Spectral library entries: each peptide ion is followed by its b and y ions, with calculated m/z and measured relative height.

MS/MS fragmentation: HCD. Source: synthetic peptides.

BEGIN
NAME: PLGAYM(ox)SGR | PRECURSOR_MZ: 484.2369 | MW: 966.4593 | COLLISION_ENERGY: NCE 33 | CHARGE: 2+
Ion m/z            RelativeIntensity  annotation
--------------------------------------------------------
175.119            100                y1+
211.144            320                b2+
232.140            50                 y2+
268.166            170                b3+
315.139            20                 y5++
319.172            50                 y3+
339.203            50                 b4+
379.169            10                 y7++
435.711            30                 y8++
466.208            90                 y4+
629.271            160                y5+
700.308            90                 y6+
757.330            999                y7+
870.414            400                y8+
END

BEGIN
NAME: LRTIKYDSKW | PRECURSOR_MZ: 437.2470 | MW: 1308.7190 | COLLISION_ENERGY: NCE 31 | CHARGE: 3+
Ion m/z            RelativeIntensity  annotation
--------------------------------------------------------
186.124            64                 b3++
205.097            451                y1+
270.192            129                b2+
306.713            64                 b5++
333.192            193                y2+
349.661            129                y5++
371.240            419                b3+
388.245            354                b6++
413.708            97                 y6++
420.224            483                y3+
445.758            290                b7++
484.324            999                b4+
489.274            129                b8++
535.251            516                y4+
553.322            774                b9++
598.825            64                 y9++
612.419            838                b5+
698.314            483                y5+
775.482            64                 b6+
826.409            64                 y6+
890.509            290                b7+
977.541            97                 b8+
END

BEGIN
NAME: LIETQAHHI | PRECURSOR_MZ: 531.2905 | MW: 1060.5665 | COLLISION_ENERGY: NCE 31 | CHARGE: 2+
Ion m/z            RelativeIntensity  annotation
--------------------------------------------------------
132.102            30                 y1+
227.175            370                b2+
269.161            110                y2+
353.685            30                 y6++
356.218            70                 b3+
406.220            100                y3+
418.206            150                y7++
457.266            20                 b4+
465.743            70                 b8++
474.749            210                y8++
477.257            110                y4+
605.315            80                 y5+
706.363            310                y6+
793.420            20                 b7+
835.406            999                y7+
930.479            30                 b8+
948.490            100                y8+
END

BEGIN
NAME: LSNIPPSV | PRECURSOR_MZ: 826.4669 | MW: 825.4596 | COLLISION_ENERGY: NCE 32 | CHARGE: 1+
Ion m/z            RelativeIntensity  annotation
--------------------------------------------------------
205.118            20                 y2+
302.171            120                y3+
315.166            120                b3+
399.224            999                y4+
428.250            20                 b4+
525.303            10                 b5+
END

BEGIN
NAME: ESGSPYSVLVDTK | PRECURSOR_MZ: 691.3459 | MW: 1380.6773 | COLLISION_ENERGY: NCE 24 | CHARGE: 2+
Ion m/z            RelativeIntensity  annotation
--------------------------------------------------------
147.113            40                 y1+
217.082            120                b2+
248.160            210                y2+
274.103            60                 b3+
361.135            300                b4+
363.187            320                y3+
458.188            10                 b5+
462.256            180                y4+
511.282            909                y9++
554.798            70                 y10++
575.340            360                y5+
583.309            20                 y11++
621.251            20                 b6+
626.825            10                 y12++
674.408            140                y6+
708.284            10                 b7+
761.440            370                y7+
807.352            20                 b8+
920.436            20                 b9+
924.504            100                y8+
1019.504           20                 b10+
1021.556           999                y9+
1108.589           40                 y10+
1134.531           20                 b11+
1165.610           120                y11+
END

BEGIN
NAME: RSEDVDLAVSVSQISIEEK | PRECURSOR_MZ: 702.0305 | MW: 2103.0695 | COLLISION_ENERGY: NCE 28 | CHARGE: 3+
Ion m/z            RelativeIntensity  annotation
--------------------------------------------------------
408.198            143                b7++
443.717            285                b8++
605.314            285                y5+
718.398            285                y6+
815.389            571                b7+
846.457            285                y7+
886.427            999                b8+
933.489            856                y8+
985.495            285                b9+
1032.557           285                y9+
1119.589           428                y10+
END

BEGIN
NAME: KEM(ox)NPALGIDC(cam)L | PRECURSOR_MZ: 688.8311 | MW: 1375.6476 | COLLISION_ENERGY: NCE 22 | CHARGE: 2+
Ion m/z            RelativeIntensity  annotation
--------------------------------------------------------
132.102            20                 y1+
292.133            490                y2+
405.180            60                 b3+
407.159            699                y3+
429.213            50                 b8++
485.755            150                b9++
519.223            190                b4+
520.244            90                 y4+
543.268            120                b10++
577.265            649                y5+
616.276            20                 b5+
623.284            440                b11++
687.313            390                b6+
690.349            320                y6+
761.386            30                 y7+
800.397            999                b7+
857.419            210                b8+
858.439            250                y8+
970.503            789                b9+
972.482            40                 y9+
1085.530           430                b10+
1119.517           10                 y10+
1245.560           50                 b11+
END

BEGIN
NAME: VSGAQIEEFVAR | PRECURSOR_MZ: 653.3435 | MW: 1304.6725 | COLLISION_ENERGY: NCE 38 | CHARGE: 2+
Ion m/z            RelativeIntensity  annotation
--------------------------------------------------------
175.119            500                y1+
187.108            280                b2+
244.129            320                b3+
246.156            290                y2+
315.166            180                b4+
345.224            210                y3+
443.225            70                 b5+
492.293            500                y4+
556.309            10                 b6+
621.336            480                y5+
750.378            999                y6+
863.462            779                y7+
991.521            310                y8+
1062.558           90                 y9+
1119.579           300                y10+
1206.611           220                y11+
END